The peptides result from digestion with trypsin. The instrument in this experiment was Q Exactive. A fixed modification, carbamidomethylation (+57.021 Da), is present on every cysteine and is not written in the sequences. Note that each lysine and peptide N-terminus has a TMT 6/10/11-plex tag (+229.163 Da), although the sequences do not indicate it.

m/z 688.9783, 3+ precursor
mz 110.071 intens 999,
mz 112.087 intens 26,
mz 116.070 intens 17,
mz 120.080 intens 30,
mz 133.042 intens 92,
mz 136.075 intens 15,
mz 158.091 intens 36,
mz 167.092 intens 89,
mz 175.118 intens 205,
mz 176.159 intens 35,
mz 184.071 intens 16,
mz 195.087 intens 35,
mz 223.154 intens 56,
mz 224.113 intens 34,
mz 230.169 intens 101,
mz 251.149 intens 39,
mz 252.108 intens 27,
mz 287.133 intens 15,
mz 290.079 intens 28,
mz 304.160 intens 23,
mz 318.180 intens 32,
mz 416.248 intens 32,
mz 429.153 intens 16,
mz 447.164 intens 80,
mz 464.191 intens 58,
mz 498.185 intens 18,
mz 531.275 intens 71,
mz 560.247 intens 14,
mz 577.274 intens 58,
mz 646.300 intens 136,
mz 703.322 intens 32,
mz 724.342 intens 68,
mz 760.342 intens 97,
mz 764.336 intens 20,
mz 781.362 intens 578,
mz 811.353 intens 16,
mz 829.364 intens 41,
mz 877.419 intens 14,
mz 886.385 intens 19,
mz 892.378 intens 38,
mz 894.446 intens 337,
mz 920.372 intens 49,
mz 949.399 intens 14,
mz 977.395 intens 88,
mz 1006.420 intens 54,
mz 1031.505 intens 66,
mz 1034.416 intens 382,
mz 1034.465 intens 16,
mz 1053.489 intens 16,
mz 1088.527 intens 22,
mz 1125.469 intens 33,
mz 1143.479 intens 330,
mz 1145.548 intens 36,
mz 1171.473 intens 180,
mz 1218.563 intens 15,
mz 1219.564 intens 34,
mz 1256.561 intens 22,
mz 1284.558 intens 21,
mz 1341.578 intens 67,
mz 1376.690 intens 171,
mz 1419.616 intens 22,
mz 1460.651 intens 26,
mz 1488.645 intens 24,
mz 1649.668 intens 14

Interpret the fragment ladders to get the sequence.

The precursor at m/z 688.9783 with charge 3+ has a neutral mass of 2063.913 Da.

y-ion ladder, read starting at the C-terminus, from H2O plus a proton (19.018):
y1 175.118: +156.100 = R
y2 304.160: +129.042 = E
y3 464.191: +160.031 = C(+57.02)
y4 577.274: +113.083 = L/I
y5 724.342: +147.068 = F
y6 781.362: +57.020 = G
y7 894.446: +113.084 = L/I
y8 1031.505: +137.059 = H
y9 1088.527: +57.022 = G
y10 1145.548: +57.021 = G
y? 1419.616: +274.068 = a gap, perhaps C(+57.02) + N
y? 1649.668: +230.052 = possibly D + D
End of the y ladder to MH+: 415.25 = W with the terminal +229.16

From the N-terminus, the b series, with one proton (1.007) as its origin:
b1 416.248: +415.241 = W with the terminal +229.16
b2 531.275: +115.027 = D
b3 646.300: +115.025 = D
b4 703.322: +57.022 = G
b5 760.342: +57.020 = G
b6 920.372: +160.030 = C(+57.02)
b7 977.395: +57.023 = G
b8 1034.416: +57.021 = G
b9 1171.473: +137.057 = H
b10 1284.558: +113.085 = L/I
b11 1341.578: +57.020 = G
b12 1488.645: +147.067 = F

Result: WDDGGCGGHLGFICER, 2063.914 Da (calculated). The masses do not tell L from I, so that choice is not read from the ladders.

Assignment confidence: 99%
Peak labels: {"imm. H": 110.071, "y6": 781.362, "b8": 1034.416, "y7": 894.446, "a9": 1143.479, "y1": 175.118, "b9": 1171.473, "b3": 646.300, "intact tag": 230.169, "b5": 760.342, "imm. C(cam)": 133.042, "internal-GH-CO": 167.092, "b7": 977.395, "y3-NH3": 447.164, "b2": 531.275, "y5": 724.342, "b11": 1341.578, "y8": 1031.505, "y3": 464.191, "y4": 577.274, "internal-HL-CO": 223.154, "a8": 1006.420, "b6": 920.372, "internal-HL": 251.149, "a6": 892.378, "y1-NH3": 158.091, "y10": 1145.548, "internal-GH": 195.087, "b4": 703.322, "internal-LGF": 318.180, "b1": 416.248, "imm. F": 120.080, "internal-CE": 290.079, "internal-GGH": 252.108, "a12": 1460.651, "imm. R-NH3": 112.087, "b12": 1488.645, "y2": 304.160, "y13": 1419.616, "y9": 1088.527, "a10": 1256.561, "b10": 1284.558, "y6-NH3": 764.336, "y2-NH3": 287.133, "y4-NH3": 560.247, "y15": 1649.668, "a7": 949.399, "y7-NH3": 877.419}